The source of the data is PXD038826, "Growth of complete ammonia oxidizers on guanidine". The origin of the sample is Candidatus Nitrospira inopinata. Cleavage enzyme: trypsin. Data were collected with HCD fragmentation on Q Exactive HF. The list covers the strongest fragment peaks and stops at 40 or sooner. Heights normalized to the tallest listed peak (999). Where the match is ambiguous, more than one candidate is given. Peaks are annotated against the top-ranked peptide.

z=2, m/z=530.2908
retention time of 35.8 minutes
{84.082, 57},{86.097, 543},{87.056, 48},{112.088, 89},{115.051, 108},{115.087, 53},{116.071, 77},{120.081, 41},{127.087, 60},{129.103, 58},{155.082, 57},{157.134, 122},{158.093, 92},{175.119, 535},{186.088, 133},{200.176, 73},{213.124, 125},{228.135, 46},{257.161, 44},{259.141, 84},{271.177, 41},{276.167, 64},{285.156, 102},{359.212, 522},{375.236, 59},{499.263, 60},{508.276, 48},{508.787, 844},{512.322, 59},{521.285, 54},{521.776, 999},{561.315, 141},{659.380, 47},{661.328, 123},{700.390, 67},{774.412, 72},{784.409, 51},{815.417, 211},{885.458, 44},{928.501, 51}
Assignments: 175.119: y1, 276.167: y2, 375.236: y3, 561.315: y4, 359.212: y5^2, 115.051: b1, 228.135: b2, 499.263: b4, 784.409: b6, 885.458: b7, 158.093: y1-NH3, 259.141: y2-NH3, 700.390: y5-NH3, 815.417: y6-NH3, 928.501: y7-NH3, 87.056: a1, 521.285: parent-H2O^2, 521.776: parent-NH3^2, 86.097: L/I immonium, 112.088: R-NH3 immonium
Best match: (carb)-AIDRWVTR (confidence 0.85)
Modifications: carbamylation on the N-terminus; Chemical formula: C46H74N16O13; Error: +4.6 ppm; Backbone bonds with an ion: 7 of 7; Protein: Protease HtpX homolog (htpX, A0A0S4KUW9); Residues: 245-252; Measured neutral mass: 1058.567 Da